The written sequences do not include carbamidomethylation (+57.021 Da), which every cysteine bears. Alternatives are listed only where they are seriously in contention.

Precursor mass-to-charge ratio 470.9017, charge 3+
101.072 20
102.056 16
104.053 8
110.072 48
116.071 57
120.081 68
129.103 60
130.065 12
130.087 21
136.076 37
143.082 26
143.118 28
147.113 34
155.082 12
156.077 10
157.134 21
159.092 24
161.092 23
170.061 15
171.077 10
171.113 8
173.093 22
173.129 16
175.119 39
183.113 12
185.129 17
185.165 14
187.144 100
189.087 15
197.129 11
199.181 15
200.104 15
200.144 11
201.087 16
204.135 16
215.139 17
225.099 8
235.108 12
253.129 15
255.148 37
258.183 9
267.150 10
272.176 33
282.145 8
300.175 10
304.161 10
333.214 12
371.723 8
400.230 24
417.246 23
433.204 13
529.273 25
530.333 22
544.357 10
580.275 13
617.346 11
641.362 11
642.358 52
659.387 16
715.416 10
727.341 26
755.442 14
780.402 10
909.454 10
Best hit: STLAEEYFHSVK
Probability: 99%
Other contenders: -
Modified residues: none; Formula: C64H95N15O21; Calculated mass: 1409.6827 Da; Intensity explained: 28%; Backbone bonds with an ion: 6 of 11; Species: Neurospora crassa; Residues whose order the peaks leave open: S1-T2, L3-E5, F8-H9, S10-V11
Annotation: 147.113 y1, 333.214 y3, 617.346 y5, 780.402 y6, 909.454 y7, 189.087 b2, 129.103 y1-18, 130.087 y1-17, 171.077 b2-18, 161.092 a2, 102.056 immonium E, 110.072 immonium H, 120.081 immonium F, 136.076 immonium Y

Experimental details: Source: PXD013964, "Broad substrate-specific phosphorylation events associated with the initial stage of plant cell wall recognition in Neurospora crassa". Sample from Neurospora crassa. Experimental condition: strain: FGSC 2489; genotype: wild type; medium: Vogel's salts, pre-grown on 2% sucrose; treatment: D-galacturonic acid + L-rhamnose; dose: 1 mM each; time: 2 minute. The proteins underwent trypsin digestion. Instrument used: Q Exactive.